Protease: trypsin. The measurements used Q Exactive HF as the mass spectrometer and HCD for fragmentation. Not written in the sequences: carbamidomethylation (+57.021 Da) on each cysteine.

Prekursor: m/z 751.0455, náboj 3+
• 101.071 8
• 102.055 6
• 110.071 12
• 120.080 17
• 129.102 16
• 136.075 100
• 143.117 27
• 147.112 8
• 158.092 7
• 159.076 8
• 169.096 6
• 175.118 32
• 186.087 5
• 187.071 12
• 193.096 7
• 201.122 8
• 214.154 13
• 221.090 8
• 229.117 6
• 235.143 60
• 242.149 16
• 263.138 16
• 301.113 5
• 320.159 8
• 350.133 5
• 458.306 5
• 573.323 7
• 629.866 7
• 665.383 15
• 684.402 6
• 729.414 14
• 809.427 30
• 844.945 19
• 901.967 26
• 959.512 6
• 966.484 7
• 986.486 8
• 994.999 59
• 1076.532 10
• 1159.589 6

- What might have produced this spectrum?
  VYGENACQALFASRPEAIVR (confidence 99%)

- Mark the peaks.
  101.071: immonium Q, 102.055: immonium E, 120.080: immonium F, 136.075: immonium Y, 158.092: y1-NH3+, 159.076: int(AS), 175.118: y1+, 186.087: int(NA), 187.071: int(GE), 193.096: int(YG-CO), 221.090: int(YG), 235.143: a2+, 263.138: b2+, 301.113: int(GEN), 320.159: b3+, 350.133: int(YGE), 458.306: y4+, 573.323: y10++, 629.866: y11++, 665.383: y12++, 684.402: y6+, 729.414: y13++, 809.427: y14++, 844.945: y15++, 901.967: y16++, 966.484: y17++, 986.486: y18-NH3++, 994.999: y18++, 1076.532: y19++

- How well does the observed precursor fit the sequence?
  The mass error is -3.0 ppm, as the calculated m/z is 751.0478.

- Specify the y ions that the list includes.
  y1, y4, y6, y10, y11, y12, y13, y14, y15, y16, y17, y18 and y19.

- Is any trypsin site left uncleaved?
  None present.